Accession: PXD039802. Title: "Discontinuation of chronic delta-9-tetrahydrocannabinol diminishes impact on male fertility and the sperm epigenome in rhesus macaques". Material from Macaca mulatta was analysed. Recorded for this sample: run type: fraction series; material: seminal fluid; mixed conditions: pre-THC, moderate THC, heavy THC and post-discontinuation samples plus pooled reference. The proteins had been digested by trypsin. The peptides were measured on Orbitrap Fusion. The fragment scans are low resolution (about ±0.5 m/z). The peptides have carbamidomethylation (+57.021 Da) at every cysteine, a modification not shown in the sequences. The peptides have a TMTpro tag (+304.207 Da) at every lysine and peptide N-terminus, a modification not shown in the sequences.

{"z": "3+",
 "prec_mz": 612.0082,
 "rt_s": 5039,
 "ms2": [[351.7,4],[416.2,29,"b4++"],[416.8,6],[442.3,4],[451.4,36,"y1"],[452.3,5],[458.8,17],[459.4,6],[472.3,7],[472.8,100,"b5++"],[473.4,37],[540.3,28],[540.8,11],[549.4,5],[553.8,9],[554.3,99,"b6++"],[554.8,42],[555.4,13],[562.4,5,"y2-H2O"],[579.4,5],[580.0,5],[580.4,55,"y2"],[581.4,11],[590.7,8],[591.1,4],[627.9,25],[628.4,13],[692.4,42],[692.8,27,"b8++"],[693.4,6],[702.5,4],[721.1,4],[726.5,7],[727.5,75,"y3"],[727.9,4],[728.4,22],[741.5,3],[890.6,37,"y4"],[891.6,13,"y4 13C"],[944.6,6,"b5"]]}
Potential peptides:
1) FEHIIYM[+15.9949]Q[+0.9840]K (prob. 45%)
2) FEHIIYQ[+0.9840]M[+15.9949]K (prob. 30%)
3) something unlisted (prob. 25%)
Two adjacent residues could be the other way round.
Observed mass: 1833.003 Da